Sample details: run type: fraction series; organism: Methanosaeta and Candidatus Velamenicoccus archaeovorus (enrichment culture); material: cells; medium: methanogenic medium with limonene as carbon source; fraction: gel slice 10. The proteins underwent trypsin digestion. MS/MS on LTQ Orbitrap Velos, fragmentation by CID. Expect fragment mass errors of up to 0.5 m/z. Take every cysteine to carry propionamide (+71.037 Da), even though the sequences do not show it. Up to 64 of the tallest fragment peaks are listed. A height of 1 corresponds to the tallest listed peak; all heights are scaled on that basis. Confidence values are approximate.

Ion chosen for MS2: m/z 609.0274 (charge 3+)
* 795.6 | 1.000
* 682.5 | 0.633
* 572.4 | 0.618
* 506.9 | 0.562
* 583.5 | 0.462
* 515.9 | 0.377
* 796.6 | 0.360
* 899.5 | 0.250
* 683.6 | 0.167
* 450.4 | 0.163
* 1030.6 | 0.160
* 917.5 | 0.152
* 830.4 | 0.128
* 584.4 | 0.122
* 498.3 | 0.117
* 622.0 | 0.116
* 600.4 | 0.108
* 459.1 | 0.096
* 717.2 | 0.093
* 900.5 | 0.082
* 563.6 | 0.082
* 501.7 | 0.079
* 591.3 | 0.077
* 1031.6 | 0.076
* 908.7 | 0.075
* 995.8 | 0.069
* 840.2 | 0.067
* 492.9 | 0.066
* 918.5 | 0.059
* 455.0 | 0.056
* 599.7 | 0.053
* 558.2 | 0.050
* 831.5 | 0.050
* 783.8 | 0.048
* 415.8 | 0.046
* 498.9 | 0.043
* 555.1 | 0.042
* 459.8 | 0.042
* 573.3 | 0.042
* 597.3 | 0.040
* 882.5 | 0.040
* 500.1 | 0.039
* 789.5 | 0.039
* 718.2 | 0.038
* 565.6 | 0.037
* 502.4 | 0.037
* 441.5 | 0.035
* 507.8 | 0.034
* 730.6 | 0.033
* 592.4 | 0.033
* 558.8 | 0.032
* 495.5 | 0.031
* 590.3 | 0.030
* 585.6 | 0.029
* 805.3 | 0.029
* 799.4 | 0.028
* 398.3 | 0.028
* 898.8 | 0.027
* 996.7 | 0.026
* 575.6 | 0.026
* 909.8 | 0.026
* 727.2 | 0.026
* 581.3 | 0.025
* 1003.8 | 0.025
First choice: SEKNEEISIIVPIIIK
Confidence: 99%
Molecular formula: C83H145N19O26
Monoisotopic mass: 1824.0608 Da
Mass error: -0.2 ppm
Neutral mass: 1824.060 Da
Order not fixed by the main ion series: S1-E6, P12-K16
Assignments:
583.5 y(5)
682.5 y(6)
795.6 y(7)
908.7 y(8)
455.0 y(8)^2+
995.8 y(9)
498.3 y(9)^2+
555.1 y(10)^2+
830.4 b(7)
917.5 b(8)
1030.6 b(9)
515.9 b(9)^2+
572.4 b(10)^2+
622.0 b(11)^2+
899.5 b(8)-H2O
450.4 b(8)-H2O^2+
506.9 b(9)-H2O^2+
563.6 b(10)-H2O^2+
459.1 b(8)^2+ or b(4)
584.4 y(5) isotope
683.6 y(6) isotope
796.6 y(7) isotope
831.5 b(7) isotope
900.5 b(8)-H2O isotope
909.8 y(8) isotope
918.5 b(8) isotope
996.7 y(9) isotope
1031.6 b(9) isotope